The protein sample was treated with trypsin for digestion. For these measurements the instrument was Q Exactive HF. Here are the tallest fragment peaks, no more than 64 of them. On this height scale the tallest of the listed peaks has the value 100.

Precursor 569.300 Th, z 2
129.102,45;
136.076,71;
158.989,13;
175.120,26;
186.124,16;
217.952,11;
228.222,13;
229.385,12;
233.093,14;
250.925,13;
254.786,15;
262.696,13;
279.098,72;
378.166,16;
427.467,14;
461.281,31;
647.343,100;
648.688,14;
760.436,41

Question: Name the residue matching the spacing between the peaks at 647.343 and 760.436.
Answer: Subtraction gives 113.093, which matches the residue mass of leucine or isoleucine (L/I) (113.084).

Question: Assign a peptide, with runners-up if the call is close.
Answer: YDVIGEGKTR (secure)

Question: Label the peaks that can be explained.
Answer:
175.120,y1
461.281,y4
647.343,y6
760.436,y7
279.098,b2
378.166,b3
186.124,internal GK
136.076,imm Y